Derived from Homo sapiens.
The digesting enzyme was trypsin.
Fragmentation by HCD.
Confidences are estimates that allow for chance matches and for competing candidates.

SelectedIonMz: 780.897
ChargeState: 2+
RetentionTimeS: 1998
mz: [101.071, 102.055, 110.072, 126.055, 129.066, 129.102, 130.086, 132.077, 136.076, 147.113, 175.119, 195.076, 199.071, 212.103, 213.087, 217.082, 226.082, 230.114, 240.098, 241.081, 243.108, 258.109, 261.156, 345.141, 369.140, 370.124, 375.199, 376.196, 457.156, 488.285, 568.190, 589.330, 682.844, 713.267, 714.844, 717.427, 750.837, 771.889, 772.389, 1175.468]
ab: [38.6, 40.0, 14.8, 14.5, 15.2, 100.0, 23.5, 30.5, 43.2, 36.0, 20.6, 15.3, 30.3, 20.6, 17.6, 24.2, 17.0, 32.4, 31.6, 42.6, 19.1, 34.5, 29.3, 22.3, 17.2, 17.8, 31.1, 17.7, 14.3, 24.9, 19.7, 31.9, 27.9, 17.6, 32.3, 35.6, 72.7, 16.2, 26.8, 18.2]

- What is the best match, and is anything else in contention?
  QEESEQIKTLNNK (99%)

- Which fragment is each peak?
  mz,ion
101.071,a1
102.055,Imm-E
129.102,y1-H2O
130.086,y1-NH3
147.113,y1
199.071,internal ES-H2O
217.082,internal ES
230.114,a2
240.098,b2-H2O
241.081,b2-NH3
258.109,b2
261.156,y2
345.141,internal SEQ
369.140,b3-H2O
370.124,b3-NH3
375.199,y3
457.156,b4-NH3
488.285,y4
589.330,y5
713.267,b6-H2O
717.427,y6
771.889,parent-H2O++
772.389,parent-NH3++

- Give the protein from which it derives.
  Keratin, type II cytoskeletal 7 (KRT7, P08729), residues 89 to 101.

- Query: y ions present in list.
  y1, y2, y3, y4, y5 and y6.

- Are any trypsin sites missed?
  1 in total, after K8.

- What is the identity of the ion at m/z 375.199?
  m/z 375.199 corresponds to y3, i.e. the last 3 residues (NNK), charge 1+.